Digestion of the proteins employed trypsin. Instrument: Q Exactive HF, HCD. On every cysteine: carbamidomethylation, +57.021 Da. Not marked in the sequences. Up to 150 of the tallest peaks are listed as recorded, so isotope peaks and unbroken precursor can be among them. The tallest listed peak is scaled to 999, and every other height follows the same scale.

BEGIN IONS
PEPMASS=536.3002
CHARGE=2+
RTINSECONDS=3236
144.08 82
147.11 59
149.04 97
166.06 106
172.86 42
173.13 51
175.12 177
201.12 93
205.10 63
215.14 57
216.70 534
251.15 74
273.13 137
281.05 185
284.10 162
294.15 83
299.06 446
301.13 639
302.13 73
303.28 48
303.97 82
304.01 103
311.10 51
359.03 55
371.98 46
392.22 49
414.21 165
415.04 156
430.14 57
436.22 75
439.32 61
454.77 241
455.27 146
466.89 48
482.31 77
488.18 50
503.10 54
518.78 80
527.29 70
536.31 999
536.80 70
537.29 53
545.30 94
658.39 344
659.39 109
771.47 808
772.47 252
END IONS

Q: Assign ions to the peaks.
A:
y(1) +R: 175.12
y(4) +QLE: 545.30
y(5) +L: 658.39
y(6) +L: 771.47
y(7)++ +H: 454.77
b(2) +YH: 301.13
b(3) +L: 414.21
a(2): 273.13
internal-HL: 251.15
b(2) M+1: 302.13
y(7)++ M+1: 455.27
y(5) M+1: 659.39
y(6) M+1: 772.47

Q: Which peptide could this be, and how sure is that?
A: YHLLQLER
Posterior probability: 0.99

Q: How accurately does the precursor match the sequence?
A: From the calculated m/z, 536.3009, an error of -1.3 ppm follows.